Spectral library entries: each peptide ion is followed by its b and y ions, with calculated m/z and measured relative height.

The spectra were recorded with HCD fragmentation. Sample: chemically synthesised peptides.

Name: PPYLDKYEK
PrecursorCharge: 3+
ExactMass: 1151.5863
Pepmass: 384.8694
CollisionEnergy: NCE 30
mz_array: [147.1128, 195.1128, 276.1554, 358.1761, 439.2187, 471.2602, 479.7477, 528.2740, 567.3137, 586.2871, 682.3406, 714.3821, 795.4247, 958.4880]
intensity_array: [100, 17, 27, 36, 76, 26, 13, 78, 39, 47, 58, 15, 96, 85]
assignment: ["y1+", "b2+", "y2+", "b3+", "y3+", "b4+", "y7++", "y8++", "y4+", "b5+", "y5+", "b6+", "y6+", "y7+"]

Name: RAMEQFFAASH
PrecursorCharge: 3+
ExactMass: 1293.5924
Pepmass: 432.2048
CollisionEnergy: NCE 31
mz_array: [156.0768, 228.1455, 243.1088, 244.6179, 266.6294, 314.1459, 359.1860, 382.1814, 385.1830, 488.2286, 532.2514, 616.2872, 679.3198, 763.3556]
intensity_array: [100, 6, 42, 1, 6, 27, 29, 1, 52, 50, 34, 69, 8, 23]
assignment: ["y1+", "b2+", "y2+", "b4++", "y5++", "y3+", "b3+", "b6++", "y4+", "b4+", "y5+", "b5+", "y6+", "b6+"]

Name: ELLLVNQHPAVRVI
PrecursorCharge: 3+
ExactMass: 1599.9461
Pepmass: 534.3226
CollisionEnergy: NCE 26
mz_array: [132.1019, 243.1339, 327.7185, 356.2180, 387.2714, 396.2480, 460.2773, 469.3021, 517.2987, 558.3140, 566.8329, 623.3749, 654.4297, 679.9170, 736.4590, 791.4886, 1033.5901]
intensity_array: [14, 16, 2, 6, 2, 4, 4, 2, 59, 5, 100, 65, 16, 53, 2, 3, 1]
assignment: ["y1+", "b2+", "y6++", "b3+", "y3+", "y7++", "y8++", "b4+", "y9++", "b10++", "y10++", "y11++", "y6+", "y12++", "y13++", "y7+", "y9+"]

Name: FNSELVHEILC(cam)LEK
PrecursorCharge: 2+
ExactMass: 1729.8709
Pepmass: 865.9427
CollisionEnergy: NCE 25
mz_array: [147.1128, 262.1186, 276.1554, 349.1506, 389.2395, 478.1932, 521.2735, 549.2701, 591.2773, 627.3497, 662.3542, 671.8267, 690.3457, 691.8710, 728.3687, 735.3871, 775.4382, 792.4085, 827.4046, 904.4808, 956.4472, 1041.5398, 1069.5312, 1140.6082, 1182.6154, 1253.6923, 1342.6460, 1382.7349, 1455.7301, 1469.7668, 1584.7727]
intensity_array: [19, 17, 20, 6, 13, 15, 8, 32, 16, 9, 24, 12, 17, 13, 5, 48, 18, 25, 21, 32, 18, 100, 24, 49, 23, 23, 10, 5, 13, 10, 19]
assignment: ["y1+", "b2+", "y2+", "b3+", "y3+", "b4+", "y8++", "y4+", "b5+", "y10++", "y5+", "b11++", "b6+", "y11++", "b12++", "y12++", "y6+", "y13++", "b7+", "y7+", "b8+", "y8+", "b9+", "y9+", "b10+", "y10+", "b11+", "y11+", "b12+", "y12+", "b13+"]

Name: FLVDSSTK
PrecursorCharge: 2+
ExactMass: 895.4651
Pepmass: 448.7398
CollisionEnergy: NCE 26
mz_array: [147.1128, 248.1605, 261.1598, 335.1925, 375.2056, 422.2245, 537.2515, 636.3199, 749.4039]
intensity_array: [1, 3, 24, 2, 1, 14, 20, 100, 20]
assignment: ["y1+", "y2+", "b2+", "y3+", "y7++", "y4+", "y5+", "y6+", "y7+"]

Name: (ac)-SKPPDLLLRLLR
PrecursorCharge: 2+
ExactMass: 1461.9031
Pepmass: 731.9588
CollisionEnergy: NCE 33
mz_array: [175.1190, 288.2030, 355.1976, 401.2871, 448.8238, 554.8637, 567.2773, 603.3901, 667.4376, 896.6404, 1108.7201, 1205.7728, 1288.7987]
intensity_array: [32, 3, 4, 2, 32, 6, 12, 100, 5, 15, 10, 8, 9]
assignment: ["y1+", "y2+", "b3+", "y3+", "y7++", "y9++", "b5+", "y10++", "y11++", "y7+", "y9+", "y10+", "b11+"]

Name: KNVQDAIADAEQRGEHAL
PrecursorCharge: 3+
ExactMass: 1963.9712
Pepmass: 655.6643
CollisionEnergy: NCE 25
mz_array: [132.1019, 203.1390, 243.1452, 340.1979, 342.2136, 405.7145, 505.7543, 563.2678, 585.2991, 598.7864, 656.3362, 690.8469, 748.3604, 748.8762, 769.4203, 812.3897, 813.3975, 840.4574, 861.9239, 881.9270, 918.9454, 955.4843, 1196.5654]
intensity_array: [3, 4, 1, 3, 2, 4, 9, 1, 3, 2, 100, 5, 5, 2, 2, 5, 13, 2, 9, 11, 17, 5, 2]
assignment: ["y1+", "y2+", "b2+", "y3+", "b3+", "y7++", "y9++", "y10++", "b5+", "y11++", "b6+", "y13++", "y14++", "b14++", "b7+", "y15++", "b15++", "b8+", "y16++", "b16++", "y17++", "b9+", "y11+"]

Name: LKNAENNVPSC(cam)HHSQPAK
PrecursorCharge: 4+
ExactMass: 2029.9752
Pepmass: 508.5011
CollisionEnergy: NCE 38
mz_array: [147.1128, 218.1499, 242.1863, 315.2027, 334.1797, 335.6796, 356.2292, 383.5137, 392.7010, 402.7092, 427.2664, 482.7245, 526.2405, 530.2933, 556.3090, 574.7669, 605.2848, 614.2930, 667.3522, 670.3519, 681.3226, 751.3519, 784.3948, 804.4111, 964.4418, 1051.4738, 1148.5266]
intensity_array: [30, 17, 11, 72, 2, 2, 7, 6, 8, 7, 2, 10, 27, 24, 11, 100, 2, 2, 31, 15, 2, 2, 36, 18, 6, 9, 2]
assignment: ["y1+", "y2+", "b2+", "y3+", "y6++", "b6++", "b3+", "y10+++", "b7++", "y7++", "b4+", "y8++", "y9++", "y5+", "b5+", "y10++", "b16+++", "b11++", "y6+", "b6+", "y12++", "b13++", "b7+", "y7+", "y8+", "y9+", "y10+"]

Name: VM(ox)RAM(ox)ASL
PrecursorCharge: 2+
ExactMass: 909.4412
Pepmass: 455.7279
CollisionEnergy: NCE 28
mz_array: [132.1019, 219.1339, 237.6283, 247.1111, 290.1711, 311.1460, 346.6646, 390.1806, 403.2122, 437.2065, 474.2493, 621.2847, 664.3447, 692.3218, 779.3539, 811.3801]
intensity_array: [60, 81, 2, 3, 9, 80, 74, 100, 8, 2, 18, 55, 57, 88, 77, 32]
assignment: ["y1+", "y2+", "b4++", "b2+", "y3+", "b5++", "b6++", "b7++", "b3+", "y4+", "b4+", "b5+", "y6+", "b6+", "b7+", "y7+"]

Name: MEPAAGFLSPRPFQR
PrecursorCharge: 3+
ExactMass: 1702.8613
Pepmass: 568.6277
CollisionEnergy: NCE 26
mz_array: [261.0904, 574.3222, 602.8329, 638.3515, 673.8701, 722.3964, 786.9177]
intensity_array: [20, 1, 11, 22, 14, 100, 4]
assignment: ["b2+", "y9++", "y10++", "y11++", "y12++", "y13++", "y14++"]

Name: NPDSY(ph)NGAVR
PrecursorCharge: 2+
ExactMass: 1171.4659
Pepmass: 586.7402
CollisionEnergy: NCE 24
mz_array: [175.1190, 212.1030, 274.1874, 327.1299, 345.2245, 402.2459, 414.1619, 423.6789, 481.1924, 516.2889, 529.7188, 657.1916, 759.3185, 846.3506, 961.3775, 998.3615, 1058.4303]
intensity_array: [12, 12, 7, 3, 3, 8, 3, 2, 12, 13, 100, 1, 10, 22, 17, 1, 1]
assignment: ["y1+", "b2+", "y2+", "b3+", "y3+", "y4+", "b4+", "y7++", "y8++", "y5+", "y9++", "b5+", "y6+", "y7+", "y8+", "b9+", "y9+"]